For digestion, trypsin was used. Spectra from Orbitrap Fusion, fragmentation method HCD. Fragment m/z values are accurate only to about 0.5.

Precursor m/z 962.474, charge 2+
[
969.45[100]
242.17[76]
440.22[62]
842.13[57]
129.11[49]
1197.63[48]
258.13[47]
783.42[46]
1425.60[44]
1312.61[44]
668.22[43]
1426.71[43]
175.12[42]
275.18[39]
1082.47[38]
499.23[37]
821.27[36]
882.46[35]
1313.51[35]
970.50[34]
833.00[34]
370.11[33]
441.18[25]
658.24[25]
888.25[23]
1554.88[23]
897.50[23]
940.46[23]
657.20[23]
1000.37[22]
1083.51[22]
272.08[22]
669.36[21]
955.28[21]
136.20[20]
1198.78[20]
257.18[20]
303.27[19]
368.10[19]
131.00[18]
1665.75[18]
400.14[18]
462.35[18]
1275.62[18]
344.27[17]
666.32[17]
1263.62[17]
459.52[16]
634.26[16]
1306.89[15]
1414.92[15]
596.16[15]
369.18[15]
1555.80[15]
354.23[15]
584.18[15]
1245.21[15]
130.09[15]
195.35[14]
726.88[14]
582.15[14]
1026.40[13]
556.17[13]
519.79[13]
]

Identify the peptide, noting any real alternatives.
LQQELDDISVDLDHQR (prob. 0.99)

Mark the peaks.
175.12 (y1), 242.17 (b2), 303.27 (y2), 370.11 (b3), 440.22 (y3), 441.18 (y3 isotope), 499.23 (b4), 584.18 (a5), 668.22 (y5), 669.36 (y5 isotope), 783.42 (y6), 842.13 (y14²⁺ or b7), 882.46 (y7), 955.28 (b8), 969.45 (y8), 970.50 (y8 isotope), 1082.47 (y9), 1083.51 (y9 isotope), 1197.63 (y10), 1198.78 (y10 isotope), 1312.61 (y11), 1313.51 (y11 isotope), 1425.60 (y12), 1426.71 (y12 isotope), 1554.88 (y13), 1555.80 (y13 isotope), 1665.75 (y14-NH3)